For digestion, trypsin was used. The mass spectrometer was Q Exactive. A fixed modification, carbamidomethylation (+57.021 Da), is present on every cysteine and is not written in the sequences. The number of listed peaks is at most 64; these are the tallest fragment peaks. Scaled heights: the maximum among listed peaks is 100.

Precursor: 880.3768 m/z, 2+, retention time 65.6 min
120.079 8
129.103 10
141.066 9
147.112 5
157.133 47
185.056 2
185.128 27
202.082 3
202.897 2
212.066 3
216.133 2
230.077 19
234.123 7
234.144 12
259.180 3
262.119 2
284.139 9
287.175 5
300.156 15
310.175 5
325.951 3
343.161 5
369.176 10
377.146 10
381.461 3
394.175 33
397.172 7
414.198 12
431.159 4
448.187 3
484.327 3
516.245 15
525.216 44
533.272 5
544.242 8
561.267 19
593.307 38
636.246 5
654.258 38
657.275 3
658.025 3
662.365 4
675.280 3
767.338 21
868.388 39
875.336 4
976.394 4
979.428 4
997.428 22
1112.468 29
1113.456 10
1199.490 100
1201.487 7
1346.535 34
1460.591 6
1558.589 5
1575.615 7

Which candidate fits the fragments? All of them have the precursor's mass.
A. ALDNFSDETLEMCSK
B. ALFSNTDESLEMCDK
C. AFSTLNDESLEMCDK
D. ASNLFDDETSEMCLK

The answer is A, ALDNFSDETLEMCSK.

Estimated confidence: firm
Matched peaks: immonium F 120.08, y1-18 129.10, y1 147.11, a2 157.13, b2 185.13, internal DN-28 202.08, y2-18 216.13, internal DN 230.08, internal NF-28 234.12, y2 234.14, internal NF 262.12, b3 300.16, internal LDN 343.16, y3-17 377.15, y3 394.18, b4-17 397.17, b4 414.20, y4 525.22, a5 533.27, b5-17 544.24, b5 561.27, y5-18 636.25, y5 654.26, y6 767.34, y7 868.39, b8-17 875.34, b9-17 976.39, y8-18 979.43, y8 997.43, y9 1112.47, y10 1199.49, y12 1460.59, y13-17 1558.59, y13 1575.62